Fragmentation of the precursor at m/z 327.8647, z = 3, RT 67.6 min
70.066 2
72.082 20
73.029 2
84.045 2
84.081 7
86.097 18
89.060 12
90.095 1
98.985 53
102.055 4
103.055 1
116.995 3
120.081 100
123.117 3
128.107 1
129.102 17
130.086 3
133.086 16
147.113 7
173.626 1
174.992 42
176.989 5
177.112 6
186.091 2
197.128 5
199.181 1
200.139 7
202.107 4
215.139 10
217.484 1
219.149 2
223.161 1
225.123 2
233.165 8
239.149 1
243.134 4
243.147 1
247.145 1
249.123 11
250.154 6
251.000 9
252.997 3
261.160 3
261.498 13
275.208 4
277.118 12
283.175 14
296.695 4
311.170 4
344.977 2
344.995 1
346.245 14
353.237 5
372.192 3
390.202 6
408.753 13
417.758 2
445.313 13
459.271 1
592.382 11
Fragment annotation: 147.113 y1+ +K, 275.208 y2+ +K, 346.245 y3+ +A, 173.626 y3++, 445.313 y4+ +V, 223.161 y4++, 592.382 y5+ +F, 296.695 y5++, 353.237 y6++ +L, 417.758 y7++ +E, 277.118 b2+ +FE, 390.202 b3+ +L, 129.102 y1-H2O+, 130.086 y1-NH3+, 408.753 y7-H2O++, 372.192 b3-H2O+, 249.123 a2+, 200.139 internal AK, 215.139 internal EL-CO, 219.149 internal FV-CO, 225.123 internal EL-H2O, 233.165 internal LF-CO, 243.134 internal EL, 247.145 internal FV, 261.160 internal LF, 72.082 imm. V, 84.045 imm. E-H2O, 84.081 imm. K-NH3, 86.097 imm. L/I, 102.055 imm. E, 120.081 imm. F
Possible sequences:
#1 FELFVAKK | near certain, 99%
Mods: none | Elemental formula: C49H76N10O11 | Monoisotopic mass: 980.5695 Da | Error: +2.8 ppm | Stretches of unproven order: none

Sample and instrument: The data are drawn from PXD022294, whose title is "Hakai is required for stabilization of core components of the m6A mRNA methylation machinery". Sample from Drosophila melanogaster. Proteolysis was carried out with trypsin. These are HCD spectra acquired on Q Exactive Plus.